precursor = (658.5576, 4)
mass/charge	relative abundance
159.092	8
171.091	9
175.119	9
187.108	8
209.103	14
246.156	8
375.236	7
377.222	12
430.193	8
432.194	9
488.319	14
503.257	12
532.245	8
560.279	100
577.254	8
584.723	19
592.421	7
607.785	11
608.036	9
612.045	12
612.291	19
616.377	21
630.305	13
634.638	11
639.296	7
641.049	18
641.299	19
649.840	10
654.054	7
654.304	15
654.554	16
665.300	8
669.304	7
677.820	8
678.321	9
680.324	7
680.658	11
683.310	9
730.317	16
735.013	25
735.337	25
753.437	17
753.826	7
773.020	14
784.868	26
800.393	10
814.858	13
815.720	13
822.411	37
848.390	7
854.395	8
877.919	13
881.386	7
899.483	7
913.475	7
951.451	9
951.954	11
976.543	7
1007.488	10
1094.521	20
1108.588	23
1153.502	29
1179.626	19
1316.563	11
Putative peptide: ADKDYHFK[+58.0055]VDNDENEHQLSLR
Estimated confidence: likely
Fragment ions: 175.12 [y1], 375.24 [y3], 377.22 [y6 2+], 430.19 [b4], 488.32 [y4], 532.25 [b8 2+], 612.05 [y19 4+], 612.29 [y10-NH3 2+], 616.38 [y5], 634.64 [y15 3+], 639.30 [b10 2+], 654.05 [p-H2O 4+], 654.30 [p-NH3 4+], 654.55 [p-NH3 4+ 13C], 669.30 [y11-NH3 2+], 677.82 [y11 2+], 678.32 [y11 2+ 13C], 680.32 [y16 3+], 680.66 [y16 3+ 13C], 730.32 [b6], 735.34 [y12 2+], 753.44 [y6], 753.83 [b12 2+], 773.02 [y18 3+], 784.87 [y13 2+], 815.72 [y19 3+], 877.92 [y14 2+], 951.45 [y15 2+], 951.95 [y15 2+ 13C]

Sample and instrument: The biological source of the sample is Homo sapiens. Digestion was done with trypsin. Instrument: Orbitrap Fusion Lumos; fragmentation: HCD.